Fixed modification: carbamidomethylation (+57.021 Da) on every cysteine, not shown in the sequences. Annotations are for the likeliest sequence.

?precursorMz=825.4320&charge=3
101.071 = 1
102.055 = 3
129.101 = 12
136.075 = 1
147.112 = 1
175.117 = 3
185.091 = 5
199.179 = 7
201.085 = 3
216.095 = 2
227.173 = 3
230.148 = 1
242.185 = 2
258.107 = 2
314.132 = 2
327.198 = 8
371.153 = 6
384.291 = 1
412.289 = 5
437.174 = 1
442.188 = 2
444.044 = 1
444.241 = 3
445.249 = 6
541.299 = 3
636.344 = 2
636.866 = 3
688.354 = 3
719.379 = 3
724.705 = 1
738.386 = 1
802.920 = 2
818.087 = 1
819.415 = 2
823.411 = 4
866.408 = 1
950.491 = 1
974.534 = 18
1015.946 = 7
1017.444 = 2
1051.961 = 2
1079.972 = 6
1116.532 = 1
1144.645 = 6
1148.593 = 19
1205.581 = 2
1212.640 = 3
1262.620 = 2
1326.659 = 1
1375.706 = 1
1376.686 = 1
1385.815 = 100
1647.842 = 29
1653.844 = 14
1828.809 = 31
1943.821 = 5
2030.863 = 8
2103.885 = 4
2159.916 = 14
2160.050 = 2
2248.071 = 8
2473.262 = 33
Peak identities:
101.071 Q immonium
175.117 y1
199.179 a2
227.173 b2
541.299 b6
636.344 y5
688.354 y12-18^2+
819.415 prec-18^3+
950.491 y8
1148.593 y10
1212.640 b12
1262.620 y11
1326.659 b13
1375.706 y12-18
1376.686 y12-17
2248.071 y21
Possible peptides: {"LIGDAAKNQVAMNPTNTVFDAKR": "90%"}
PTMs: none; Precursor mass error: -0.2 ppm; Intensity explained: 14%; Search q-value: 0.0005; Measured neutral mass: 2473.274 Da

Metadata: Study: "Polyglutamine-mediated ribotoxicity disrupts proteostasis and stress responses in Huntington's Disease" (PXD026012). The study covers Homo sapiens and Mus musculus. Conditions of this sample: method: HCD, Orbitrap MS/MS peak list (MaxQuant). The proteins had been digested by trypsin. Peaks come from MaxQuant's processed lists, in which most multiply charged fragments are given as 1+.